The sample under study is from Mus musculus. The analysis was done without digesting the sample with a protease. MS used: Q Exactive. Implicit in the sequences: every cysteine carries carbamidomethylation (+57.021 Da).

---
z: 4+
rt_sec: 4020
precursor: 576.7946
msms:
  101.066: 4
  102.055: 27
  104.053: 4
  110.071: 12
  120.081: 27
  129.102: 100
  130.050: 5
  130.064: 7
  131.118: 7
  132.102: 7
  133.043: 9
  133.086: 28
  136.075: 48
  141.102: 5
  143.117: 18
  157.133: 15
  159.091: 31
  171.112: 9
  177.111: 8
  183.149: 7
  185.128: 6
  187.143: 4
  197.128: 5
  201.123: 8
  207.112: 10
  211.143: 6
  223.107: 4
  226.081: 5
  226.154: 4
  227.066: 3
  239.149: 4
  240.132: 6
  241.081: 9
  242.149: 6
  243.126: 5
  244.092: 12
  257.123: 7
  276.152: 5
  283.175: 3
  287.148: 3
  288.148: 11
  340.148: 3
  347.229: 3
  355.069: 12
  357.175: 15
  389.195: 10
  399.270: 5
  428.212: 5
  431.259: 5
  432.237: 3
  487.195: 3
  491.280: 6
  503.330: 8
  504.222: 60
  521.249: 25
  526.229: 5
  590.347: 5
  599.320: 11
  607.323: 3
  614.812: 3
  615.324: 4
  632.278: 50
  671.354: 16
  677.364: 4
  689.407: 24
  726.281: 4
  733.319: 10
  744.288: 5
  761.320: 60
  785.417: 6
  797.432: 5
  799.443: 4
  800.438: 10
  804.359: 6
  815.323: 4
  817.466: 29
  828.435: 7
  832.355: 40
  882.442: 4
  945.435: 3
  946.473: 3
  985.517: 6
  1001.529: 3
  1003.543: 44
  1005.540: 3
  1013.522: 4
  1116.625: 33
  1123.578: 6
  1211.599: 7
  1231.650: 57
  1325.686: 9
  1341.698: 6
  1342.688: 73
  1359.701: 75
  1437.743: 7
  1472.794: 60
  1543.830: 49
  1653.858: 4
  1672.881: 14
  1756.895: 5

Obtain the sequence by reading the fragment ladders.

At charge 4+, a precursor m/z of 576.7946 gives a neutral mass of 2303.149 Da.

In the y series, reading runs from the C-terminus and begins at water plus a proton (19.018):
y1 132.102: +113.084 = L/I
y3 347.229: +215.127 = possibly K + S (order not shown)
y4 503.330: +156.101 = R
y5 689.407: +186.077 = W
y6 817.466: +128.059 = Q
y7 1003.543: +186.077 = W
y8 1116.625: +113.082 = L/I
y9 1231.650: +115.025 = D
y10 1359.701: +128.051 = Q
y11 1472.794: +113.093 = L/I
y12 1543.830: +71.036 = A
y13 1672.881: +129.051 = E
The whole peptide (MH+) lies 631.28 above the last y ion, matching residues left unassigned

Beginning at a proton (1.007), read the b ions from the N-terminus:
b2 288.148: +287.141 = possibly M + R, or T + W (order not shown)
b3 389.195: +101.047 = T
b4 504.222: +115.027 = D
b5 632.278: +128.056 = Q
b6 761.320: +129.042 = E
b7 832.355: +71.035 = A
b8 945.435: +113.080 = L/I

These singly charged ions give only part of the sequence: [287.141 Da]TDQEALQDLWQWR[215.127 Da]L. L is written for L/I.

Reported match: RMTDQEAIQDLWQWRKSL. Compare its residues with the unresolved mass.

RM weighs 287.142, for the gap of 287.141.
KS weighs 215.127, for the gap of 215.127.
Calculated mass 2303.148 Da; observed 2303.149 Da.

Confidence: near certain
Annotated peaks:
132.102: y(1)
347.229: y(3)
503.330: y(4)
689.407: y(5)
817.466: y(6)
1003.543: y(7)
1116.625: y(8)
1231.650: y(9)
1359.701: y(10)
1472.794: y(11)
1543.830: y(12)
1672.881: y(13)
288.148: b(2)
389.195: b(3)
504.222: b(4)
632.278: b(5)
761.320: b(6)
832.355: b(7)
945.435: b(8)
201.123: y(2)-H2O
799.443: y(6)-H2O
800.438: y(6)-NH3
607.323: y(9)-H2O++
1341.698: y(10)-H2O
1342.688: y(10)-NH3
671.354: y(10)-H2O++
828.435: y(13)-NH3++
487.195: b(4)-NH3
744.288: b(6)-NH3
815.323: b(7)-NH3
804.359: a(7)
157.133: int. AI-CO
185.128: int. AI
242.149: int. IQ
244.092: int. DQ
357.175: int. IQD
428.212: int. AIQD
102.055: imm(E)
104.053: imm(M)
159.091: imm(W)